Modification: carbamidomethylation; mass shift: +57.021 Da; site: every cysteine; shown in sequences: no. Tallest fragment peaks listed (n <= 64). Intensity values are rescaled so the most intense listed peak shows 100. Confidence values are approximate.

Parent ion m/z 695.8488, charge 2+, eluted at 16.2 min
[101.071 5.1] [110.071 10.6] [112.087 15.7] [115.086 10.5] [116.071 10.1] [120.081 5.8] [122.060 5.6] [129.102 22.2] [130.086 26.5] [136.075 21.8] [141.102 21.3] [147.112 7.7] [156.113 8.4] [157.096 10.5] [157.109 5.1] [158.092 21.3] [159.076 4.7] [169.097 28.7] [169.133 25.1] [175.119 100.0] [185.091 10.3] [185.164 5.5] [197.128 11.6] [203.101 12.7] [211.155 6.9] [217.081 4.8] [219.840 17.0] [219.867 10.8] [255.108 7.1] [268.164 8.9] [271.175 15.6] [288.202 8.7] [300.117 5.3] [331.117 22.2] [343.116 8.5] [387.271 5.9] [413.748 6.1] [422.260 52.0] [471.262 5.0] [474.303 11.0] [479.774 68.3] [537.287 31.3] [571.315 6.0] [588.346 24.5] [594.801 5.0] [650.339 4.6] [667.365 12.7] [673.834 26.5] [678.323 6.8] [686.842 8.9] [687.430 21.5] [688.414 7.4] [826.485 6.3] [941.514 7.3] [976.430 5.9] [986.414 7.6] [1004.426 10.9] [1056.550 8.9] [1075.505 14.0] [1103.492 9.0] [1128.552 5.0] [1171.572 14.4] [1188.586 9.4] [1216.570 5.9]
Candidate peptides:
1. TTDDDRVNSVLR - 99%
Chemical formula: C55H95N19O23
Mass error: -1.3 ppm
Bonds covered: 9 of 11
Protein: 1,3-beta-glucan synthase component FKS1 (FKS1, P38631)
Protein's organism: Saccharomyces cerevisiae
Measured neutral mass: 1389.683 Da
Order not shown by the fragments: R6-V7
Matched peaks:
m/z 175.119: y1
m/z 288.202: y2
m/z 387.271: y3
m/z 474.303: y4
m/z 588.346: y5
m/z 422.260: y7^2+
m/z 479.774: y8^2+
m/z 537.287: y9^2+
m/z 1188.586: y10
m/z 594.801: y10^2+
m/z 203.101: b2
m/z 1004.426: b9
m/z 1103.492: b10
m/z 1216.570: b11
m/z 157.109: y1-18
m/z 158.092: y1-17
m/z 271.175: y2-17
m/z 571.315: y5-17
m/z 826.485: y7-17
m/z 413.748: y7-17^2+
m/z 941.514: y8-17
m/z 471.262: y8-17^2+
m/z 1056.550: y9-17
m/z 1171.572: y10-17
m/z 185.091: b2-18
m/z 300.117: b3-18
m/z 986.414: b9-18
m/z 976.430: a9
m/z 1075.505: a10
m/z 686.842: prec-18^2+
m/z 217.081: int TD
m/z 112.087: Imm-R-17

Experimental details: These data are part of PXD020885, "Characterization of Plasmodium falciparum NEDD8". The sample was sourced from Saccharomyces cerevisiae. Conditions of this sample: strain: BY4741; material: anti-HA immunoprecipitate of cell lysate; genotype: rub1 deletion expressing HA-tagged P. falciparum NEDD8; treatment: anti-HA immunoprecipitation; medium: YPD; extract: in-gel tryptic digest. The sample was digested using trypsin. Precursors were fragmented using HCD; instrument: Q Exactive HF.